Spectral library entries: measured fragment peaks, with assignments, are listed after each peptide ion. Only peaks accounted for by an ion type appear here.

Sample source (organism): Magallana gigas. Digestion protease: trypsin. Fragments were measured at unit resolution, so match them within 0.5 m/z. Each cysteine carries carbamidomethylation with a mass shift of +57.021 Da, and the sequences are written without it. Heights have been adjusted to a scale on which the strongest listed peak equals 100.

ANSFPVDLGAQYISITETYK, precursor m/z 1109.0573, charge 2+
402.2	5	b4-H2O+
641.2	22	y5+
754.4	7	y6+
826.5	6	b8-H2O+
827.3	11	b8-NH3+
841.4	59	y7+
842.5	14	y7+ isotope
844.4	7	b8+
899.6	100	y16++
954.5	18	y8+
955.5	10	y8+ isotope
973.1	44	y17++
1016.7	11	y18++
1117.5	15	y9+
1118.4	5	y9+ isotope
1245.6	25	y10+
1263.6	6	b12+
1316.6	16	y11+
1317.7	9	y11+ isotope
1358.7	5	b13-H2O+
1359.7	8	b13-NH3+
1373.6	69	y12+
1374.6	25	y12+ isotope
1376.6	15	b13+
1377.6	7	b13+ isotope
1486.7	19	y13+
1487.8	16	y13+ isotope
1576.7	5	b15+
1577.8	5	b15+ isotope
1601.7	20	y14+
1602.7	16	y14+ isotope
1797.8	46	y16+
1798.8	34	y16+ isotope
Reliability: high